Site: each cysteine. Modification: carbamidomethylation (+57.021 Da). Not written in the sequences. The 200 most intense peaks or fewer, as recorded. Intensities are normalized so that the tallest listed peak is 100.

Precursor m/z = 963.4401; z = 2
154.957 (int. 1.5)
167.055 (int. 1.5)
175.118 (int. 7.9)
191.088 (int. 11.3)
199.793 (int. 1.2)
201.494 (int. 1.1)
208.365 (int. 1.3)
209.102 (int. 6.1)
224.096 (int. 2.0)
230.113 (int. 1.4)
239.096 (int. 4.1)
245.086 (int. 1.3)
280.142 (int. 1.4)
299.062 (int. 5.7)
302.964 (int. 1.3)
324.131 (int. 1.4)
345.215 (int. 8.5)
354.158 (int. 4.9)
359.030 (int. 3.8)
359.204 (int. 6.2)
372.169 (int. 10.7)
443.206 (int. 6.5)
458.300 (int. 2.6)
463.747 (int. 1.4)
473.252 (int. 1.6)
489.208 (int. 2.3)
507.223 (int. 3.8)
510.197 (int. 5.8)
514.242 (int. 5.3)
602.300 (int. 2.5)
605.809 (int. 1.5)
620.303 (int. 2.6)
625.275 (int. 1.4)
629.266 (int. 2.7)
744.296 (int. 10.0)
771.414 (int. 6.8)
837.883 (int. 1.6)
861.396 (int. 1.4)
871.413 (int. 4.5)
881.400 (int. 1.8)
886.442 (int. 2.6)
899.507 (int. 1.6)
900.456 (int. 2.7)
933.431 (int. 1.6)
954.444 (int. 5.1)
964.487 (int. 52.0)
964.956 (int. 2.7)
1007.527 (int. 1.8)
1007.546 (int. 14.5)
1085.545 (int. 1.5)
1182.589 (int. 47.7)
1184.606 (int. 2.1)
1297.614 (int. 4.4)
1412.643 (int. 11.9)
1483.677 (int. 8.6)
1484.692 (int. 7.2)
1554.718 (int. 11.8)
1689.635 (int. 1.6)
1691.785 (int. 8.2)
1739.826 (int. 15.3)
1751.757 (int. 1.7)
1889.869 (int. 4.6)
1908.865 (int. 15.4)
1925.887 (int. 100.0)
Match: FSHAADDPAQDVAQNPSR
Probability correct: 0.99
Mods: none; Calculated monoisotopic mass: 1924.8664 Da; Bond coverage: 12 of 17; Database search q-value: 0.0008; Cleavage: one end was not made by the enzyme; Residues whose order the peaks leave open: F1-S2, A9-Q10, V12-Q14, P16-S17
Ion assignments: 175.12 y1; 209.10 int(HA); 280.14 int(HAA); 354.16 b3-18; 359.20 y3; 372.17 b3; 443.21 b4; 473.25 y4; 514.24 b5; 629.27 b6; 744.30 b7; 771.41 y7; 837.88 y16-17(2+); 881.40 y17-17(2+); 886.44 y8; 954.44 precursor-18(2+); 1085.55 y10; 1182.59 y11; 1297.61 y12; 1412.64 y13; 1483.68 y14; 1484.69 y14 13C; 1554.72 y15; 1691.79 y16; 1751.76 b17; 1925.89 precursor

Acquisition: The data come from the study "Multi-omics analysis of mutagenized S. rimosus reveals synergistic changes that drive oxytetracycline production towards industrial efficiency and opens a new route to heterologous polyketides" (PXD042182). Source organism: Streptomyces rimosus subsp. rimosus. The sample: material: cells. Digestion of the proteins employed trypsin. Acquired on Q Exactive HF. Peaks come from MaxQuant's processed lists, in which most multiply charged fragments are given as 1+.